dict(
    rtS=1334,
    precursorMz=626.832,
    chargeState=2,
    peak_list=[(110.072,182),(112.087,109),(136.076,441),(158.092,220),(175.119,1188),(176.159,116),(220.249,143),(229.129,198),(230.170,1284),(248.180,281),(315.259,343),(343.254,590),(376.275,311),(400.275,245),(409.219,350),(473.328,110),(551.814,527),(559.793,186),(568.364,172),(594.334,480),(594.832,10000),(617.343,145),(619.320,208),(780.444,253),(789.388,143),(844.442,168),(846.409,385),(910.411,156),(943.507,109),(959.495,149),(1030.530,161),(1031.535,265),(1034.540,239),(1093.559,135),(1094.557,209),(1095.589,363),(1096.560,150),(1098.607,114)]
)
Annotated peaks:
y1 +R: 175.119
y3 +YA: 409.219
y8: 910.411
b1 +[+229.1629]-L: 343.254
b2 +G: 400.275
b4 +PA: 568.364
b6 +M[+15.9949]E: 844.442
y1-NH3: 158.092
y2-NH3: 229.129
y7-CH4SO: 789.388
y8-CH4SO: 846.409
b6-CH4SO: 780.444
b7-CH4SO: 943.507
a1: 315.259
parent-CH4SO++: 594.832
imm R-NH3: 112.087
imm Y: 136.076
whole tag: 230.170
Hits:
1) [+229.1629]-LGPAM[+15.9949]EYAR, probability 0.99
PTMs: a TMT 6/10/11-plex tag on the N-terminus and oxidation on M5
Molecular formula: C52[13C]4H90N13[15N]O16S
Share of listed intensity explained: 79%
Backbone bonds with an ion: 5 of 8
Protein: Beta-phosphoglucomutase (DQK91_13155, A0A6P1ZF19)
Species: Oceanidesulfovibrio marinus
Neutral mass: 1251.649 Da
Residues whose order the peaks leave open: P3-A4, M5-E6, Y7-A8

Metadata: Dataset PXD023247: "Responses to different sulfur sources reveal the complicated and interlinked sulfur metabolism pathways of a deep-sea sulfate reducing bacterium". Sample from Oceanidesulfovibrio marinus. Experimental condition: run type: fraction series; strain: CS1; material: cells. Digestion protease: trypsin. Fragmentation by HCD; spectra measured on Q Exactive Plus.